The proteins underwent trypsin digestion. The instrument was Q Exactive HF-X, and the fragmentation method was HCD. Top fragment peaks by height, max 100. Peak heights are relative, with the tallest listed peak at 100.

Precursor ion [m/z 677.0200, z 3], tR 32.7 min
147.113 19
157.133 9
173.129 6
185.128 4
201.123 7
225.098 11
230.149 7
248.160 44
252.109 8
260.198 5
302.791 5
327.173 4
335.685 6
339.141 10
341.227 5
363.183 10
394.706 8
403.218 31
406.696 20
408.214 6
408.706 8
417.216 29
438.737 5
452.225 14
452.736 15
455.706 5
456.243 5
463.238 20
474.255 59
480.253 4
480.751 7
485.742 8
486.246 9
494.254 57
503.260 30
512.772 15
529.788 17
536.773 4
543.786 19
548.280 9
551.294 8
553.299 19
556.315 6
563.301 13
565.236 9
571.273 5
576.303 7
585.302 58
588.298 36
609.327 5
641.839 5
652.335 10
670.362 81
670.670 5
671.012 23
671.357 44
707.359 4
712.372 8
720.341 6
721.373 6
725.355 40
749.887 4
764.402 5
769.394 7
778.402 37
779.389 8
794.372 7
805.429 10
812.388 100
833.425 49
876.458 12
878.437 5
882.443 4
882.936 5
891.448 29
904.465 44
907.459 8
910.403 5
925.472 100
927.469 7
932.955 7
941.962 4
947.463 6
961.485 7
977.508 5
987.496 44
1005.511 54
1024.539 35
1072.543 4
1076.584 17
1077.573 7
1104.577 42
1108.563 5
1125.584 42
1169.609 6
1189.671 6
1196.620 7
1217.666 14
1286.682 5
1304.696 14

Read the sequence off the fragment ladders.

The precursor at m/z 677.0200 with charge 3+ has a neutral mass of 2028.038 Da.

Starting from water plus a proton (19.018), the y series reads from the C-terminus:
y1 147.113: +128.095 = K
y2 248.160: +101.047 = T
y4 474.255: +226.095 = a gap that fits E + P (order open)
y5 588.298: +114.043 = N
y6 725.355: +137.057 = H
y7 812.388: +87.033 = S
y8 925.472: +113.084 = L/I
y9 1024.539: +99.067 = V
y10 1125.584: +101.045 = T
y11 1196.620: +71.036 = A
Between the last y ion and the whole peptide (MH+): 832.43 = a stretch that the mass alone does not identify

b ladder, read from the N-terminal end, beginning with a proton (1.007):
b2 185.128: +184.121 = a gap that fits A + L/I (order open)
b3 341.227: +156.099 = R
b ion 556.315: +215.088 = a gap that fits N + T, or Q + S (order open)
b ion 670.362: +114.047 = N
b ion 833.425: +163.063 = Y
b ion 904.465: +71.040 = A
b ion 1005.511: +101.046 = T
b ion 1104.577: +99.066 = V
b ion 1217.666: +113.089 = L/I
b ion 1304.696: +87.030 = S

The steps fix {184.121}R{215.088}NYATVLSHN{226.095}TK, where a mass stands for residues that they leave open. Mass does not tell L from I, so L stands for either.

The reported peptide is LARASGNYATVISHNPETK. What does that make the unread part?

LA weighs 184.121, for the gap of 184.121.
ASG weighs 215.091, for the gap of 215.088.
PE weighs 226.095, for the gap of 226.095.
Whole peptide: calculated 2028.039 Da, measured 2028.038.

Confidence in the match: 99%
Assigned peaks:
m/z 147.113: y1
m/z 157.133: a2
m/z 173.129: internal TV-CO
m/z 185.128: b2
m/z 201.123: internal TV
m/z 225.098: internal SH
m/z 230.149: y2-H2O
m/z 248.160: y2
m/z 252.109: internal HN
m/z 327.173: b7-NH3 2+
m/z 335.685: b7 2+
m/z 339.141: internal SHN
m/z 341.227: b3
m/z 363.183: y6 2+
m/z 406.696: y7 2+
m/z 408.214: b8-H2O 2+
m/z 408.706: b8-NH3 2+
m/z 417.216: b8 2+
m/z 452.225: internal ISHN
m/z 452.736: b9 2+
m/z 456.243: y4-H2O
m/z 463.238: y8 2+
m/z 474.255: y4
m/z 494.254: b10-H2O 2+
m/z 503.260: b10 2+
m/z 512.772: y9 2+
m/z 543.786: b11-H2O 2+
m/z 556.315: b6
m/z 563.301: y10 2+
m/z 571.273: y5-NH3
m/z 588.298: y5
m/z 609.327: b12 2+
m/z 670.362: b7
m/z 671.012: p-H2O 3+
m/z 712.372: b14-H2O 2+
m/z 721.373: b14 2+
m/z 725.355: y6
m/z 769.394: b15-H2O 2+
m/z 778.402: b15 2+
m/z 794.372: y7-H2O
m/z 805.429: a8
m/z 812.388: y7
m/z 833.425: b8
m/z 882.443: b17-H2O 2+
m/z 882.936: b17-NH3 2+
m/z 891.448: b17 2+
m/z 904.465: b9
m/z 907.459: y8-H2O
m/z 925.472: y8
m/z 932.955: b18-H2O 2+
m/z 941.962: b18 2+
m/z 977.508: a10
m/z 987.496: b10-H2O
m/z 1005.511: b10
m/z 1024.539: y9
m/z 1076.584: a11
m/z 1104.577: b11
m/z 1108.563: y10-NH3
m/z 1125.584: y10
m/z 1189.671: a12
m/z 1196.620: y11
m/z 1217.666: b12
m/z 1286.682: b13-H2O
m/z 1304.696: b13